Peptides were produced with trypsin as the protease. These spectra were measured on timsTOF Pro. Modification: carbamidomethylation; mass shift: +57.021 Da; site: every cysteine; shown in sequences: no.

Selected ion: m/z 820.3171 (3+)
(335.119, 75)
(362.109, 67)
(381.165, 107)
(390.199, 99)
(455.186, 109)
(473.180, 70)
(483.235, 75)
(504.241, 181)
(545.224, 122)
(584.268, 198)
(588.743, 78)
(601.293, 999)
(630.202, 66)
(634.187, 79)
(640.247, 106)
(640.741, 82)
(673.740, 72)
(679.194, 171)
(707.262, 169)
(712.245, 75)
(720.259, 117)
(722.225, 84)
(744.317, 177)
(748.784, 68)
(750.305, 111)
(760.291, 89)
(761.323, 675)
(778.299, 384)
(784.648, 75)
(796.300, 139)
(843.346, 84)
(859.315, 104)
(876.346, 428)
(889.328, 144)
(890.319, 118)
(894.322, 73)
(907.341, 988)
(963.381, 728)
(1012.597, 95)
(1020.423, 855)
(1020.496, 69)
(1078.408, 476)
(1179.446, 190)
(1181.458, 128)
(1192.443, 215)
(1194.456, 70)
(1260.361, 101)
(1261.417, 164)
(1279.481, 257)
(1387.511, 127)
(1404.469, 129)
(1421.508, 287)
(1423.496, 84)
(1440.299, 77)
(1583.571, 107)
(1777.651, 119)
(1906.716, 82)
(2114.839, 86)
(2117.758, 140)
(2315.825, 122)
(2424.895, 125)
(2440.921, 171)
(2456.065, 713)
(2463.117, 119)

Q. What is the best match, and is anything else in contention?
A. WGVGM[+15.9949]CAELCSNDSDCPNNEK (confidence 0.98)

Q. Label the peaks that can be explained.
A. 362.109 -> int CSN | 381.165 -> y6++ | 390.199 -> y3 | 455.186 -> int PNNE | 483.235 -> b5-CH4SO | 504.241 -> y4 | 584.268 -> y5-NH3 | 601.293 -> y5 | 640.247 -> y11++ | 707.262 -> b6 | 720.259 -> y12++ | 750.305 -> a7 | 760.291 -> b7-H2O | 761.323 -> y6 | 778.299 -> b7 | 843.346 -> b8-CH4SO | 859.315 -> y7-NH3 | 876.346 -> y7 | 889.328 -> b8-H2O | 907.341 -> b8 | 963.381 -> y8 | 1020.423 -> b9 | 1078.408 -> y9 | 1192.443 -> y10 | 1279.481 -> y11 | 1421.508 -> y12-H2O

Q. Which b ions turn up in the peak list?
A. b6, b7, b8 and b9.